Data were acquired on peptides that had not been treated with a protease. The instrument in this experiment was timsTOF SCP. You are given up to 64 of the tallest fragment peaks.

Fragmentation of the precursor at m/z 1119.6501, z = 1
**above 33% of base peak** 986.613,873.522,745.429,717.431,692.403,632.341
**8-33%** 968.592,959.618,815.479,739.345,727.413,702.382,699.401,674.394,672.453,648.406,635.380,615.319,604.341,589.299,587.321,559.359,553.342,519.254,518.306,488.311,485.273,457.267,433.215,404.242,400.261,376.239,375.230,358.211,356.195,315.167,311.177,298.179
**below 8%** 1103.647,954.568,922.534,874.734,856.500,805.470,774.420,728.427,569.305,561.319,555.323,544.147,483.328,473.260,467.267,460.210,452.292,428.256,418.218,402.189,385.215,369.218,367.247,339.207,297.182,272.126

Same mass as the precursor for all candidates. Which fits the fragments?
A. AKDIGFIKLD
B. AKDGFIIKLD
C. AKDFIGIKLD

The answer is A.

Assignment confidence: very high
Peak assignments:
315.167	b3
375.230	y3
400.261	a4
428.256	b4
433.215	int. DIGF
467.267	b5-H2O
485.273	b5
488.311	y4
604.341	a6
615.319	b6-NH3
632.341	b6
635.380	y5
674.394	y6-H2O
692.403	y6
717.431	a7
727.413	b7-H2O
728.427	b7-H2O M+1
745.429	b7
805.470	y7
856.500	b8-NH3
873.522	b8
968.592	b9-H2O
986.613	b9